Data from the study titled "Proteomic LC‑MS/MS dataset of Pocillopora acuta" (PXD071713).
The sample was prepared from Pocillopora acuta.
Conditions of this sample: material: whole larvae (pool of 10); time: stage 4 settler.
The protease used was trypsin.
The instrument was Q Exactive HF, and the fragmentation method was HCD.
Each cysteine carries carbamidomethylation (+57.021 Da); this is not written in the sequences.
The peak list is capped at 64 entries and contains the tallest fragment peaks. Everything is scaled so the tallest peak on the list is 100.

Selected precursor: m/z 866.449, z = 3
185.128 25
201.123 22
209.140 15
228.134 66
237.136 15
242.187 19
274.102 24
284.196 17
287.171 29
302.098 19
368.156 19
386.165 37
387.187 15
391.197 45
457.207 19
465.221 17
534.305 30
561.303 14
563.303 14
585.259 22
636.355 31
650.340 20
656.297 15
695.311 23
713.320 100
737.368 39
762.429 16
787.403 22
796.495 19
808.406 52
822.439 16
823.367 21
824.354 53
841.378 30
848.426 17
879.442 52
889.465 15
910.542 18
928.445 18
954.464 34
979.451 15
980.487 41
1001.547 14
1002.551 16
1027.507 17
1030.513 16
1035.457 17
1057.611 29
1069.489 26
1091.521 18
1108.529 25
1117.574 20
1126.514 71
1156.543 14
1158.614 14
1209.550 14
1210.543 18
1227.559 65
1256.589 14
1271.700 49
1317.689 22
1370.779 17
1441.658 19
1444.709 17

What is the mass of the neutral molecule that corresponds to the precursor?
2596.325 Da, from (m/z − 1.00728) × 3.

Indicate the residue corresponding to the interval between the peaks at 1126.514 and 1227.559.
Spacing 101.045 -> threonine (T), residue mass 101.048.

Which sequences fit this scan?
IKVGSPTIGGFVDVTGDLQGAQAHTE
Posterior probability: 0.99

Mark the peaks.
| m/z | ion |
|---|---|
| 386.165 | y3 |
| 457.207 | y4 |
| 585.259 | y5 |
| 656.297 | y6 |
| 713.320 | y7 |
| 841.378 | y8 |
| 954.464 | y9 |
| 1069.489 | y10 |
| 1126.514 | y11 |
| 1227.559 | y12 |
| 1441.658 | y14 |
| 242.187 | b2 |
| 796.495 | b8 |
| 910.542 | b10 |
| 1057.611 | b11 |
| 1271.700 | b13 |
| 636.355 | b13^2+ |
| 1370.779 | b14 |
| 822.439 | b17^2+ |
| 368.156 | y3-H2O |
| 695.311 | y7-H2O |
| 823.367 | y8-H2O |
| 824.354 | y8-NH3 |
| 1209.550 | y12-H2O |
| 1210.543 | y12-NH3 |
| 1091.521 | y22-H2O^2+ |
| 201.123 | int VT |
| 228.134 | int IGG |
| 274.102 | int TGD |
| 387.187 | int TGDL |

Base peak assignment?
The peak at m/z 713.320 comes from y7, that is, the last 7 residues (GAQAHTE), charge 1+.